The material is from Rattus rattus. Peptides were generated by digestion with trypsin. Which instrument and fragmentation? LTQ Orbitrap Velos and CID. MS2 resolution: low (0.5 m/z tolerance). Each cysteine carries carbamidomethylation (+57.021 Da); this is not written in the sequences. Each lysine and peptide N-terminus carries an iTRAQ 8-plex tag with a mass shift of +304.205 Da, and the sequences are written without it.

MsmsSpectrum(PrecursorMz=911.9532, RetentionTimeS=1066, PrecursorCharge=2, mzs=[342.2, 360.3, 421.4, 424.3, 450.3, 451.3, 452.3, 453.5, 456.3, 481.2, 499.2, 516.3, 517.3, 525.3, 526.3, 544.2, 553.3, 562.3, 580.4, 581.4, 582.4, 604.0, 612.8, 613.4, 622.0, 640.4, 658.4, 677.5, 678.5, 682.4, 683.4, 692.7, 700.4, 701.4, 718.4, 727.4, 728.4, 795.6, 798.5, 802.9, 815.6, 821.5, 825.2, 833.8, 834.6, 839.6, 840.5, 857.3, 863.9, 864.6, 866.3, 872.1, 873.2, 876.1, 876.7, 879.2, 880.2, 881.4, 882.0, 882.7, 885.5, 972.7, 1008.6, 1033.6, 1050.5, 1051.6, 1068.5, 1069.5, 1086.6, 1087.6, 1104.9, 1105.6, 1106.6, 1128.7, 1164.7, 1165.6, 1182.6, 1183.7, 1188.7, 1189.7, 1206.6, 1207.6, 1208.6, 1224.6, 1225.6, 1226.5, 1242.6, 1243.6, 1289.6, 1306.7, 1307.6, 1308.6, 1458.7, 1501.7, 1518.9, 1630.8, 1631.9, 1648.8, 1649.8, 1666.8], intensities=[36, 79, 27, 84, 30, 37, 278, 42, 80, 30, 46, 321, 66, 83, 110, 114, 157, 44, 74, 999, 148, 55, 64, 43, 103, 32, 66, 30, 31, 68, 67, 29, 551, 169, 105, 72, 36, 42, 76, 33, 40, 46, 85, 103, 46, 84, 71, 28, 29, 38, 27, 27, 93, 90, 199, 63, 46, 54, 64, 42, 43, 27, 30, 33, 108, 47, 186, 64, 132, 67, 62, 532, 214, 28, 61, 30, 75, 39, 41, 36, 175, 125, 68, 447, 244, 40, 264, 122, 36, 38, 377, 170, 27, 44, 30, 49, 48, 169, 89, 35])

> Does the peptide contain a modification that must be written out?
No, nothing to report.

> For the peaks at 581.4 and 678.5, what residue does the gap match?
The gap equals 97.1 and corresponds to proline (P), which has a residue mass of 97.1.

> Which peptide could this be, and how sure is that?
FEPPQSDSDGQRR
Est. probability: 99%

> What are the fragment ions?
424.3 = a1, 452.3 = b1, 453.5 = b1 13C, 499.2 = y4-17, 516.3 = y4, 517.3 = y4 13C, 553.3 = a2, 581.4 = b2, 582.4 = b2 13C, 622.0 = y11(2+), 678.5 = b3, 718.4 = y6, 825.2 = b12(2+), 885.5 = b5-18, 1105.6 = b7, 1106.6 = b7 13C, 1224.6 = y11-18, 1242.6 = y11, 1243.6 = y11 13C, 1289.6 = b9-18, 1307.6 = b9, 1308.6 = b9 13C, 1630.8 = b12-18, 1648.8 = b12, 1649.8 = b12 13C

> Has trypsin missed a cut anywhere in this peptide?
Uncut after R12; total 1.

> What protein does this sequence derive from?
U2 snRNP-associated SURP motif-containing protein (U2surp, A0A8I5ZXP5, Rattus norvegicus), residues 231 to 243.

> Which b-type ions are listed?
b1, b2, b3, b7, b9 and b12.

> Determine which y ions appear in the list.
y4, y6 and y11.